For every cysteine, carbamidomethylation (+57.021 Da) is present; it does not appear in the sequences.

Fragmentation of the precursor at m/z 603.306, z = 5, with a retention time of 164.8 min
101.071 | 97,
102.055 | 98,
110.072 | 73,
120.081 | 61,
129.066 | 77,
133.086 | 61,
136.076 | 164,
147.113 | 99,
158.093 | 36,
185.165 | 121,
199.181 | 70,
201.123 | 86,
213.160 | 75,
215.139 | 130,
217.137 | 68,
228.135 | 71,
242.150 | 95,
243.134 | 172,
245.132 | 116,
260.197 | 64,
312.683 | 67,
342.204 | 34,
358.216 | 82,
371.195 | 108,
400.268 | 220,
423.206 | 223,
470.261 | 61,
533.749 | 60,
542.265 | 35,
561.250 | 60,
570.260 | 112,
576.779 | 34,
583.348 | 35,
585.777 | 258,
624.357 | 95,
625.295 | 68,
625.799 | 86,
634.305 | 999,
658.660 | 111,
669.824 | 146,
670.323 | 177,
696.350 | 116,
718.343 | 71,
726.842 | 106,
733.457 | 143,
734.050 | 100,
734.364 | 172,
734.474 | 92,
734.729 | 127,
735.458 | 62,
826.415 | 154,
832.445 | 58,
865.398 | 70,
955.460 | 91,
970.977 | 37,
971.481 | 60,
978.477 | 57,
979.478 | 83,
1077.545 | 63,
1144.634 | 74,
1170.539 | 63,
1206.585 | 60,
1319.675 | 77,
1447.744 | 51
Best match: GAIEVLIREYSSELNAPSQESDSHPRK, 0.99
Mods: none | Molecular formula: C128H206N38O46 | Calculated mass: 3011.4948 Da | Intensity explained: 66% | Protein match: RNA-binding protein 25 (RBM25, P49756) | Residues: 209-235 | Protein's organism: Homo sapiens | Order not fixed by the main ion series: G1-A2, I7-Y10, S11-E13, S21-D22, S23-H24, P25-R26
Identified fragments: 101.071 is a2, 102.055 is Imm-E, 110.072 is Imm-H, 129.066 is b2, 136.076 is Imm-Y, 147.113 is y1, 185.165 is internal VL-CO, 213.160 is internal VL, 215.139 is internal IE-CO, 228.135 is internal LN, 242.150 is b3, 243.134 is internal IE, 312.683 is y5^2, 342.204 is internal IEV, 371.195 is b4, 400.268 is y3, 423.206 is y11^3, 470.261 is b5, 533.749 is y9-NH3^2, 542.265 is y9^2, 576.779 is y10-H2O^2, 583.348 is b6, 585.777 is y10^2, 624.357 is y5, 625.295 is y11-H2O^2, 625.799 is y11-NH3^2, 634.305 is y11^2, 669.824 is y12^2, 670.323 is y12^2 isotope, 726.842 is y13^2, 826.415 is y7, 955.460 is y8, 1144.634 is b10, 1170.539 is y10, 1206.585 is y21-H2O^2, 1447.744 is b13

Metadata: Species sampled: Homo sapiens. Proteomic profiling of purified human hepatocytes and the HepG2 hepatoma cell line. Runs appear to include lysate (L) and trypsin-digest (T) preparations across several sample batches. Sample details: method: Q Exactive, LC-MS/MS. The sample was digested using trypsin. Fragmentation | HCD.